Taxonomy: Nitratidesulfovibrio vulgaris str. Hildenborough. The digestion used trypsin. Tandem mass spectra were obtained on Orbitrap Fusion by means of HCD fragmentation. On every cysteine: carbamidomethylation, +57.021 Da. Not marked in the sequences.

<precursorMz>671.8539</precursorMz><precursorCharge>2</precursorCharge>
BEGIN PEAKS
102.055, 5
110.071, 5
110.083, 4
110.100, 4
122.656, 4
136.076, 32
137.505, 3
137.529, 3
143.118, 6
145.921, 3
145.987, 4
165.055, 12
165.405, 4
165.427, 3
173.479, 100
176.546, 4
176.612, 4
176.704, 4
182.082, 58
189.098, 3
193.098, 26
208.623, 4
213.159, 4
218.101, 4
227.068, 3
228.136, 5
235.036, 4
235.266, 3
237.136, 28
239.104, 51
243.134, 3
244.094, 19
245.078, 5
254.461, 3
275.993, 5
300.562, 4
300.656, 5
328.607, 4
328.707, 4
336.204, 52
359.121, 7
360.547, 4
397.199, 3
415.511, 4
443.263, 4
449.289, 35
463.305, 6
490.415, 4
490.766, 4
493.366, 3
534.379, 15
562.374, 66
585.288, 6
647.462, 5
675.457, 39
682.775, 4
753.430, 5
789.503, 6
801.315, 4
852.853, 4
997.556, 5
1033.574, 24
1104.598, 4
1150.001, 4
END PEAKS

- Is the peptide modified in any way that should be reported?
  No, none to report.

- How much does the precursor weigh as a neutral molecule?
  The expression (m/z − 1.00728) × 2 evaluates to 1341.693 Da.

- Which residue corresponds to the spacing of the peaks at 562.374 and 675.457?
  The interval measures 113.083 and matches leucine or isoleucine (L/I), residue mass 113.084.

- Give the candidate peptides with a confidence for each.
  VHVILINEDAGY, almost certain, 99%

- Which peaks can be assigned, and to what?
  102.055 -> imm. E; 110.071 -> imm. H; 136.076 -> imm. Y; 182.082 -> y1; 213.159 -> int. VI; 227.068 -> int. ED-H2O; 228.136 -> int. IN; 237.136 -> b2; 239.104 -> y2; 244.094 -> int. NE; 245.078 -> int. ED; 336.204 -> b3; 359.121 -> int. NED; 449.289 -> b4; 463.305 -> int. HVIL; 534.379 -> a5; 562.374 -> b5; 647.462 -> a6; 675.457 -> b6; 789.503 -> b7; 1033.574 -> b9

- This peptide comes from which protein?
  LUD domain-containing protein (DVU_2138, Q72A59), residues 206 to 217.

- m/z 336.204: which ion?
  At m/z 336.204: b3, corresponding to the first 3 residues (VHV), charge 1+.

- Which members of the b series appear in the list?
  b2, b3, b4, b5, b6, b7 and b9.